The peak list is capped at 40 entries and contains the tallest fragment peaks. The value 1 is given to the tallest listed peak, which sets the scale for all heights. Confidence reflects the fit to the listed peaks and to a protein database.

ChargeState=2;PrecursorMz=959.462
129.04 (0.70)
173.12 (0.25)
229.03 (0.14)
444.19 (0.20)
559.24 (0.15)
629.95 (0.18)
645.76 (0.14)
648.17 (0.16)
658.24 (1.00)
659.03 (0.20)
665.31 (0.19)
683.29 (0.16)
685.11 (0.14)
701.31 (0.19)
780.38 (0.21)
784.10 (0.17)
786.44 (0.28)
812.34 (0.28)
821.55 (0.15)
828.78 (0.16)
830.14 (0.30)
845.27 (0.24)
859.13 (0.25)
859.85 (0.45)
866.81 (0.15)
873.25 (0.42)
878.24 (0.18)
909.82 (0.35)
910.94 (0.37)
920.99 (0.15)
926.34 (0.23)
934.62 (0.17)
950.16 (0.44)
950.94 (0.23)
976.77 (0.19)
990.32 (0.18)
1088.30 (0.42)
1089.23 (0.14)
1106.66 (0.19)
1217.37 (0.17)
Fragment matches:
* 658.24 = y6
* 786.44 = y7 +Q
* 873.25 = y8 +S
* 1088.30 = y10 +SQ
* 1217.37 = y11 +E
* 859.85 = y16++
* 444.19 = b4
* 559.24 = b5 +D
* 701.31 = b7 +AA
* 830.14 = b8 +E
* 683.29 = b7-H2O
* 812.34 = b8-H2O
* 173.12 = a2
* 950.16 = precursor-H2O++
* 1089.23 = y10 isotope
Match: SLKDDAAESQSQPETGVR
Confidence: 99%
Formula: C77H128N24O33
Calculated mass: 1916.9076 Da
Backbone bonds with an ion: 8 of 17
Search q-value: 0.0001
Observed mass: 1916.909 Da
Order not shown by the fragments: S1-L2, K3-D4, S9-Q10, P13-R18

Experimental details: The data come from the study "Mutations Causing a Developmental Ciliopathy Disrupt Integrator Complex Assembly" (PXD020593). Species listed for the study: Drosophila melanogaster and Homo sapiens. Sample details: strain: S2. The digesting enzyme was trypsin. The peptides were measured on Orbitrap Fusion. Low-resolution MS/MS; allow 0.5 m/z on fragment masses.